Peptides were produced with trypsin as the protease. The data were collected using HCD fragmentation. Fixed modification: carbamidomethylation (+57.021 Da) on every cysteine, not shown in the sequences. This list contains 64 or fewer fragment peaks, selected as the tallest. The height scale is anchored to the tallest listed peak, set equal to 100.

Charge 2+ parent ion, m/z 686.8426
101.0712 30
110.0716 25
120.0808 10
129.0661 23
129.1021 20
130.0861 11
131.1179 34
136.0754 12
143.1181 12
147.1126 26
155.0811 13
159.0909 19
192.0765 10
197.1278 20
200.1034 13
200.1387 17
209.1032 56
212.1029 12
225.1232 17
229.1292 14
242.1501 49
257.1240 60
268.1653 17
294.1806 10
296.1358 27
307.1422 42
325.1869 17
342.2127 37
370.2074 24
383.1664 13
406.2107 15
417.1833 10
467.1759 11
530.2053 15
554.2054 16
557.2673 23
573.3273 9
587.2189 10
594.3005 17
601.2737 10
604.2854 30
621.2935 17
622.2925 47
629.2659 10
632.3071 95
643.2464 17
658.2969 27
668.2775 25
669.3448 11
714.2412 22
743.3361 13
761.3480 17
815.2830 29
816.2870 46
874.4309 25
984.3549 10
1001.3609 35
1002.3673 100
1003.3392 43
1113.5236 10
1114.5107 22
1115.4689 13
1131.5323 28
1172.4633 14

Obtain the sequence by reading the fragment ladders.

A neutral mass of 1371.671 Da follows from the precursor at m/z 686.8426 with charge 2+.

Reading the y ions from the C-terminus, with water plus a proton (19.018) as the start:
y1 147.1126: +128.0948 = K
y2 307.1422: +160.0296 = C(+57.02)
y3 406.2107: +99.0685 = V
y5 632.3071: +226.0964 = a gap (could be E + P, in either order)
y6 761.3480: +129.0409 = E
y7 874.4309: +113.0829 = L/I
y9 1131.5323: +257.1014 = a gap (could be A + W, or C(+57.02) + P, or E + Q, in either order)
The gap from the last y ion to the whole peptide (MH+) is 241.15, which corresponds to a gap (could be L/I + Q, in either order)

b ladder (N-terminus first), start = proton (1.007):
b2 242.1501: +241.1428 = a gap (could be L/I + Q, in either order)
b3 370.2074: +128.0573 = Q

Between the cleavages of b 370.2074 and y 874.4309, by the precursor mass: 129.05 = E

Putting the steps together: {241.1428}QELE{226.0964}VCK. This is not a full sequence. L is written for L/I.

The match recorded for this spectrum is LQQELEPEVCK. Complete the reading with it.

LQ weighs 241.143, for the gap of 241.1428.
PE weighs 226.095, for the gap of 226.0964.
Peptide mass: 1371.670 Da (calculated).

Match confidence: 0.99
What each peak is: {"101.0712": "imm Q", "129.1021": "y1-H2O", "130.0861": "y1-NH3", "147.1126": "y1", "225.1232": "b2-NH3", "242.1501": "b2", "307.1422": "y2", "342.2127": "a3", "370.2074": "b3", "406.2107": "y3", "557.2673": "y9-H2O 2+", "621.2935": "y10-H2O 2+", "632.3071": "y5", "743.3361": "y6-H2O", "761.3480": "y6", "874.4309": "y7", "1113.5236": "y9-H2O", "1114.5107": "y9-NH3", "1131.5323": "y9"}